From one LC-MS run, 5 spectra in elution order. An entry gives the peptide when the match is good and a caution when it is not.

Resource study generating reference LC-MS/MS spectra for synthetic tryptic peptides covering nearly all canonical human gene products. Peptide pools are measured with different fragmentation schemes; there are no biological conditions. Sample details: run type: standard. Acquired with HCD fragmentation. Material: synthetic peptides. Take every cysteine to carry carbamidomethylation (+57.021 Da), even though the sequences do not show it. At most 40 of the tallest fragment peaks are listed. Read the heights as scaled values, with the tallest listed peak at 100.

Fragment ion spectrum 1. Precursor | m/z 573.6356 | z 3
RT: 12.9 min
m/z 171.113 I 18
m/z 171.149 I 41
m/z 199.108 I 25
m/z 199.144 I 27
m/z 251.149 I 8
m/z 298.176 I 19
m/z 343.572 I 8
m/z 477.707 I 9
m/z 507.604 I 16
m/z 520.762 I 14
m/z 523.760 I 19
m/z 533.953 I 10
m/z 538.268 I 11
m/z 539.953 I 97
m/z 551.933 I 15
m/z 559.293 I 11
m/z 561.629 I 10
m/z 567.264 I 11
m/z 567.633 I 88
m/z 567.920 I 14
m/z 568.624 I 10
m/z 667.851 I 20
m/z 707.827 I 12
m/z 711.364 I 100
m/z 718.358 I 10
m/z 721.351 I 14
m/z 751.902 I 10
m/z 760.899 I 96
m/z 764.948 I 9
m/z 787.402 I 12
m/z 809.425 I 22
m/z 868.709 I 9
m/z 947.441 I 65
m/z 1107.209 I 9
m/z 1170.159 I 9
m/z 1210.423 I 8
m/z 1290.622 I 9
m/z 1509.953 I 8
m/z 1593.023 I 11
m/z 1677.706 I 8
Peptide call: TPVSTEQASRIHQHK (prob. 90%)
Matched peaks:
- a2, 171.113
- b2, 199.108
- internal IH, 251.149
- b3, 298.176
- y13^3, 507.604
- y14^3, 539.953
- precursor-18^3, 567.633
- y11^2, 667.851
- y12^2, 711.364
- y13^2, 760.899
- y14^2, 809.425

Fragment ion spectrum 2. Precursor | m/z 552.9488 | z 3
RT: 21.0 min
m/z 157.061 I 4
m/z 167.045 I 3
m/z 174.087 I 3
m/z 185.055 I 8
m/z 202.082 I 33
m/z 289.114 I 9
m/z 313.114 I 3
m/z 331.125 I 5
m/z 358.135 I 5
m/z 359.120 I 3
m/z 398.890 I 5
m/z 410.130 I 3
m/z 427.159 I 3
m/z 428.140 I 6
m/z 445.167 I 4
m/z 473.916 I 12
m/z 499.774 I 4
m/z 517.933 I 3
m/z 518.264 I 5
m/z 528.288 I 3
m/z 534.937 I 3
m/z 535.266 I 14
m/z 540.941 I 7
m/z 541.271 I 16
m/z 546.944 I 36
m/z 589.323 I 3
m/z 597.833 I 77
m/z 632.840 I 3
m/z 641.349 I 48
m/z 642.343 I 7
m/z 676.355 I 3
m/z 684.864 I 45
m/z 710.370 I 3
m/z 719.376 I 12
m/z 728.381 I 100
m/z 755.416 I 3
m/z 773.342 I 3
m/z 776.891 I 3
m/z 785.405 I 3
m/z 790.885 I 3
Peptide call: SNSSSPVDKLNQQPR (prob. 99%)
Matched peaks:
- a2, 174.087
- b2-17, 185.055
- b2, 202.082
- b3, 289.114
- b4-18, 358.135
- b4-17, 359.120
- b5-18, 445.167
- y8^2, 499.774
- y4, 528.288
- precursor-18^3, 546.944
- y10-17^2, 589.323
- y10^2, 597.833
- y11-17^2, 632.840
- y11^2, 641.349
- y12-17^2, 676.355
- y12^2, 684.864
- y13-18^2, 719.376
- y13^2, 728.381
- y6, 755.416
- y14-17^2, 776.891
- y14^2, 785.405

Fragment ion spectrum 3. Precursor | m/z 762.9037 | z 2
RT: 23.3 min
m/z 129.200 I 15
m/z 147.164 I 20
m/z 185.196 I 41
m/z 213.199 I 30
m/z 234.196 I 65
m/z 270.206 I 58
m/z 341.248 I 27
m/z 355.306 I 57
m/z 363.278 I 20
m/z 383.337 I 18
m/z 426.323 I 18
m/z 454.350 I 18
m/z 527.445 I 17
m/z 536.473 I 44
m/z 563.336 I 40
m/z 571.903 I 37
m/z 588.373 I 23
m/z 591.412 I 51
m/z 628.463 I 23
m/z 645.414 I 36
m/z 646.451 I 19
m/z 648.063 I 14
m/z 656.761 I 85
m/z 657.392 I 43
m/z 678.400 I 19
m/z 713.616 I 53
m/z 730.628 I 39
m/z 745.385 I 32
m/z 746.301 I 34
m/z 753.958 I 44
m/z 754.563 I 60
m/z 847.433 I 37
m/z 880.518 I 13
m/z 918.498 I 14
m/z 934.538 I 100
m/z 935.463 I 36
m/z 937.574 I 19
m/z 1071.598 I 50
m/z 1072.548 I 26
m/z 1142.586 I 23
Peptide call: VLGLAHSTTGPQESK (prob. 60%)
Matched peaks:
- b7, 678.400

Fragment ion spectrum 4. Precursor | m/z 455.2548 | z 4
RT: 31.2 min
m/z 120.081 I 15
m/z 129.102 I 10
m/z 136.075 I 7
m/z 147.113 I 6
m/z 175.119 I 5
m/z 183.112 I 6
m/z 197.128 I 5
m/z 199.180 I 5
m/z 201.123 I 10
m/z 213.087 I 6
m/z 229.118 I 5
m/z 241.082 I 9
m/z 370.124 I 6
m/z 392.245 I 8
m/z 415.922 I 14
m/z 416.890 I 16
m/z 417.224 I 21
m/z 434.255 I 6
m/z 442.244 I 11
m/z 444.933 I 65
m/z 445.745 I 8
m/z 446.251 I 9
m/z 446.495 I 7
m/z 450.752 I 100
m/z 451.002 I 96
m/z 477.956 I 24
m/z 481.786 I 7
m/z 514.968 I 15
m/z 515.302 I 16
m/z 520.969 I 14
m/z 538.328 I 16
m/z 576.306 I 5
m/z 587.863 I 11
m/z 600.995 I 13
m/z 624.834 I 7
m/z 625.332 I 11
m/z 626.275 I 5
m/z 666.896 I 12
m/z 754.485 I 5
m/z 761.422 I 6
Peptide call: QEEVSAVIIQRAYRR (prob. 99%)
Matched peaks:
- imm. Y, 136.075
- y1, 175.119
- internal EV-28, 201.123
- internal EV, 229.118
- b2-17, 241.082
- b3-17, 370.124
- y9^3, 392.245
- y10^3, 415.922
- y11^3, 444.933
- precursor-18^4, 450.752
- precursor-17^4, 451.002
- y12^3, 477.956
- y7^2, 481.786
- y13^3, 520.969
- y8^2, 538.328
- y9^2, 587.863
- b6-18, 626.275
- y11^2, 666.896

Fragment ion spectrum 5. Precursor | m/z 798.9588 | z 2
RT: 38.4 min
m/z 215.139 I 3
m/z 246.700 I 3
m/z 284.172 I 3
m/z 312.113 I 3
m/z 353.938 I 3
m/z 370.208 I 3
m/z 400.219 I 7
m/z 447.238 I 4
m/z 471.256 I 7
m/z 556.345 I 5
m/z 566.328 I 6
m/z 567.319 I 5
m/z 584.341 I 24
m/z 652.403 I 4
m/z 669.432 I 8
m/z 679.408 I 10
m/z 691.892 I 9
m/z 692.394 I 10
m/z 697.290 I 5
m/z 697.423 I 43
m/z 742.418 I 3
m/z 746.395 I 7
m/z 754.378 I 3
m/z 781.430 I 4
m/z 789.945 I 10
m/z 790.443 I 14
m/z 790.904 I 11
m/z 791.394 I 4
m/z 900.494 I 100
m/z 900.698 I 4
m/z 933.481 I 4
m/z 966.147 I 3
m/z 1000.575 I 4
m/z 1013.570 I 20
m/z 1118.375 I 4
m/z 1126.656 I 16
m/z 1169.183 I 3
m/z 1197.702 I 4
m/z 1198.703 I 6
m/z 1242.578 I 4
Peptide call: LTGQALIPGSVIYHK (prob. 99%)
Matched peaks:
- b2, 215.139
- y2, 284.172
- internal GQAL, 370.208
- b4, 400.219
- y3, 447.238
- b5, 471.256
- a6, 556.345
- b6-18, 566.328
- b6-17, 567.319
- b6, 584.341
- a7, 669.432
- b7-18, 679.408
- y13^2, 691.892
- y13^2 isotope, 692.394
- b7, 697.423
- y14^2, 742.418
- precursor-17^2, 790.443
- y8, 900.494
- y9, 1013.570
- y10, 1126.656
- y11, 1197.702